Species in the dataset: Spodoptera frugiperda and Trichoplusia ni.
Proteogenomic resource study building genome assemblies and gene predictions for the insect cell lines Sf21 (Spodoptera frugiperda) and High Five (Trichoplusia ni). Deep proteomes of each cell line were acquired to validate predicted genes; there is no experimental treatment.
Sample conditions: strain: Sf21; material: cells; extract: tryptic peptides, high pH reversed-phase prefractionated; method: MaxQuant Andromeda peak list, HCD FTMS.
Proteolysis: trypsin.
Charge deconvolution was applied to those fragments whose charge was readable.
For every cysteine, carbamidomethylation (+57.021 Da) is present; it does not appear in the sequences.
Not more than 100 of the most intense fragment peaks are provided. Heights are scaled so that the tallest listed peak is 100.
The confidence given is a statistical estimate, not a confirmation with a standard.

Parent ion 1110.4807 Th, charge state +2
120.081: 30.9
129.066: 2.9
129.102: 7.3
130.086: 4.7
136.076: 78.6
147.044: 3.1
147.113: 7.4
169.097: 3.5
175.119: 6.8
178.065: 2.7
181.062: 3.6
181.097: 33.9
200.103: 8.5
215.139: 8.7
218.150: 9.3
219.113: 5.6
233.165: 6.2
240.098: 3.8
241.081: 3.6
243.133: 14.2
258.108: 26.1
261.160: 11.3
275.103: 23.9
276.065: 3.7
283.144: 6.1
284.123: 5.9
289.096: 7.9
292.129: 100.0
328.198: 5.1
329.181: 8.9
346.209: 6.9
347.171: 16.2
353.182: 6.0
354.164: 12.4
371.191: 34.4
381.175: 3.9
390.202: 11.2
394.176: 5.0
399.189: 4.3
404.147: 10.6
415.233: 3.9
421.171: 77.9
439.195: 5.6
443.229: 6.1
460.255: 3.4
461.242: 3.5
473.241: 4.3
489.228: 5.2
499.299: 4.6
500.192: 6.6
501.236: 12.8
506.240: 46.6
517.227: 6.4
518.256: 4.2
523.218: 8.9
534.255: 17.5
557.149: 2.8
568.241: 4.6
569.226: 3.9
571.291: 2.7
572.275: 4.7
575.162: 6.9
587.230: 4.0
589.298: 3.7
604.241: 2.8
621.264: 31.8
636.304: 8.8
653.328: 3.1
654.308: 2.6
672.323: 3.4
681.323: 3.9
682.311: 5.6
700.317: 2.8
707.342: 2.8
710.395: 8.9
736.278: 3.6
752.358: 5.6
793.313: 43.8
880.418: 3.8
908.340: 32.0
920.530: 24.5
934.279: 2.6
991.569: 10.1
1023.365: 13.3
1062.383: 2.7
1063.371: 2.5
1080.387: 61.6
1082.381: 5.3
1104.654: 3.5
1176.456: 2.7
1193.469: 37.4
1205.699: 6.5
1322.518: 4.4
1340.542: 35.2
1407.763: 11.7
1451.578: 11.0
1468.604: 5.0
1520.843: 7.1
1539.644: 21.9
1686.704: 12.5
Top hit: YQELFAQFLGDDGDDCQAK
Reliability: very high
Other possibilities: nothing close
Mods: only the fixed ones | Calculated mass: 2218.9477 Da | Precursor neutral mass: 2218.947 Da | Order taken from the database: Y1-Q2, G13-D14
Annotation: {"immonium F": 120.081, "y1-H2O+": 129.102, "y1-NH3+": 130.086, "immonium Y": 136.076, "y1+": 147.113, "AQ internal": 200.103, "EL-CO internal": 215.139, "y2+": 218.150, "FA internal": 219.113, "LF-CO internal": 233.165, "QE-H2O internal": 240.098, "EL internal": 243.133, "QE internal": 258.108, "LF internal": 261.160, "b2-NH3+": 275.103, "DC internal": 276.065, "CQ internal": 289.096, "b2+": 292.129, "y3-H2O+": 328.198, "y3-NH3+": 329.181, "y3+": 346.209, "FAQ internal": 347.171, "QEL-H2O internal": 353.182, "QEL internal": 371.191, "ELF internal": 390.202, "b3-NH3+": 404.147, "b3+": 421.171, "LFAQ internal": 460.255, "ELFA internal": 461.242, "y4+": 506.240, "b4-NH3+": 517.227, "b4+": 534.255, "y5-NH3+": 604.241, "y5+": 621.264, "a5+": 653.328, "b5+": 681.323, "b6+": 752.358, "y7+": 793.313, "b7+": 880.418, "y8+": 908.340, "y9+": 1023.365, "y10-H2O+": 1062.383, "y10-NH3+": 1063.371, "y10+": 1080.387, "y11-NH3+": 1176.456, "y11+": 1193.469, "y12+": 1340.542, "y13-NH3+": 1451.578, "y13+": 1468.604, "y14+": 1539.644, "y15+": 1686.704}